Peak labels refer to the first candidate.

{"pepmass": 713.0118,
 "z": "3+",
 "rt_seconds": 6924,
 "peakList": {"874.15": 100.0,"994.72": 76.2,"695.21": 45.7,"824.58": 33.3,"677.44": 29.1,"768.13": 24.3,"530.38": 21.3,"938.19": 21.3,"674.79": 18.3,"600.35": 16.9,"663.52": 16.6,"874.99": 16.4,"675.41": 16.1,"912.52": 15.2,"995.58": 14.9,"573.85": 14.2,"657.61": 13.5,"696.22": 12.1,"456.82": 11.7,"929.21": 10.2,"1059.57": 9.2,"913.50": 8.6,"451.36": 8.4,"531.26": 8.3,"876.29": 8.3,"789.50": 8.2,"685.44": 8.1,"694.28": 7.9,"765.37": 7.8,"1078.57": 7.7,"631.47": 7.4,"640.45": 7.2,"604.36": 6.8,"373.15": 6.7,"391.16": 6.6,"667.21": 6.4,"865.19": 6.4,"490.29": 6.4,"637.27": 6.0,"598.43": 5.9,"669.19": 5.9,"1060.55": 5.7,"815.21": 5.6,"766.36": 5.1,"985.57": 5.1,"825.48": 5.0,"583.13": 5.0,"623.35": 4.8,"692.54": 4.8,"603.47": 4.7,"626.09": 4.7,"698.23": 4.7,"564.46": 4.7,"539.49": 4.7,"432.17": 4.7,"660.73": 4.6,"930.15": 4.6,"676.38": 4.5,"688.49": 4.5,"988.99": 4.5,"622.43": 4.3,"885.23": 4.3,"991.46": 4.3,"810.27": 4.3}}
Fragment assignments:
ion	m/z
y3	391.16
y4	490.29
y5	603.47
y7	789.50
y9	991.46
y10	1078.57
b4	765.37
b5	912.52
b6	1059.57
b8^2	631.47
b9^2	674.79
b11^2	768.13
b12^2	824.58
b13^2	874.15
b14^2	938.19
b15^2	994.72
b14-18^2	929.21
b5 isotope	913.50
Best match: [+304.2071]-AMEEFFSDSGELVQIM
Confidence: 90%
Modifications: a TMTpro tag on the N-terminus; Calculated mass: 2136.0080 Da; Precursor mass error: +2.6 ppm; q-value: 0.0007; Protein match: E3 ubiquitin-protein ligase UBR4 (UBR4, Q5T4S7); Position in protein: 1396-1411; Taxon: Homo sapiens; Observed mass: 2136.014 Da; Cleavage: one end was not made by the enzyme

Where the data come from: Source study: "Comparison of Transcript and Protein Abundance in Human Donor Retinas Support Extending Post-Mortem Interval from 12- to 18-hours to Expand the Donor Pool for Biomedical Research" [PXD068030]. The sample derives from Homo sapiens. The sample: material: retina (macular punch inferior to fovea); mixed in multiplex: post-mortem interval 12 h and 18 h, 7 donors; fraction: high pH fraction 23% acetonitrile. Proteolysis was carried out with trypsin. These are CID spectra acquired on Orbitrap Eclipse. Fragment tolerance: 0.5 m/z.